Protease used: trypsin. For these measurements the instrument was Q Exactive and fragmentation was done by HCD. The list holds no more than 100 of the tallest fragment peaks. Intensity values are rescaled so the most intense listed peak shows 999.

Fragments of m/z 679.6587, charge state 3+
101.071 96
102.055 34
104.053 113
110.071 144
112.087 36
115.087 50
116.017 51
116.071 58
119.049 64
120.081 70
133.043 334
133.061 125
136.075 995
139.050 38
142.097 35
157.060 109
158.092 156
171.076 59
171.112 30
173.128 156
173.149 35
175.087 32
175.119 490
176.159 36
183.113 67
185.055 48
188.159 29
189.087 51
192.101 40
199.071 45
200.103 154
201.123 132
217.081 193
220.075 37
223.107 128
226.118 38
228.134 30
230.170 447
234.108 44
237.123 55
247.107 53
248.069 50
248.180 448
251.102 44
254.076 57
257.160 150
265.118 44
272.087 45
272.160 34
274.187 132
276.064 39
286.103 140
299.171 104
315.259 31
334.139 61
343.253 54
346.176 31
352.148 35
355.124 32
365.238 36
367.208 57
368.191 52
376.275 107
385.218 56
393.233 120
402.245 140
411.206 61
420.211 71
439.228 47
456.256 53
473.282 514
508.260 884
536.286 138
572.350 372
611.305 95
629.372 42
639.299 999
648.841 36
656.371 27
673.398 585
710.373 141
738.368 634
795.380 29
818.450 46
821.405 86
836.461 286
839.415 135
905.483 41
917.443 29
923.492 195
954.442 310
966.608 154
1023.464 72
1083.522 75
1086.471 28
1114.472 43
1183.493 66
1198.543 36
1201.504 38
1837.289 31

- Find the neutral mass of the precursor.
  2035.954 Da [(m/z − 1.00728) × 3].

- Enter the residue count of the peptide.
  Peptide length = 15 residues.

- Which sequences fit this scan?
  (+229.16)-YDMVTDC(+57.02)SYTVAQVR, firm, 99%

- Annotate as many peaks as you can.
  immonium Q (101.071) | immonium M (104.053) | immonium R-NH3 (112.087) | immonium C(cam) (133.043) | immonium Y (136.075) | y(1)-NH3 (158.092) | internal VA (171.112) | internal VT-CO (173.128) | y(1) (175.119) | internal VT-H2O (183.113) | internal TD-CO (189.087) | internal TD-H2O (199.071) | internal AQ (200.103) | internal VT (201.123) | internal TD (217.081) | internal C(+57.02)S-CO (220.075) | internal SY-CO (223.107) | internal QV (228.134) | cleaved tag (230.170) | internal YT-CO (237.123) | internal YT-H2O (247.107) | internal C(+57.02)S (248.069) | internal SY (251.102) | y(2)-NH3 (257.160) | internal YT (265.118) | internal TVA (272.160) | y(2) (274.187) | internal DC(+57.02) (276.064) | internal VAQ (299.171) | internal SYT-H2O (334.139) | internal SYT (352.148) | a(1) (365.238) | y(3)-NH3 (385.218) | b(1) (393.233) | y(3) (402.245) | y(4)-NH3 (456.256) | y(4) (473.282) | b(2) (508.260) | y(5) (572.350) | a(3) (611.305) | b(3) (639.299) | y(6)-NH3 (656.371) | y(6) (673.398) | a(4) (710.373) | b(4) (738.368) | y(7)-H2O (818.450) | b(5)-H2O (821.405) | y(7) (836.461) | b(5) (839.415) | y(8)-H2O (905.483) | y(8) (923.492) | b(6) (954.442) | y(9) (1083.522) | a(7) (1086.471) | b(7) (1114.472) | b(8)-H2O (1183.493) | y(10) (1198.543) | b(8) (1201.504)

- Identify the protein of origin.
  Olfactomedin-like protein 3 (Olfml3, Q8BK62), residues 129 to 143.

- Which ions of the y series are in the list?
  y1, y2, y3, y4, y5, y6, y7, y8, y9 and y10.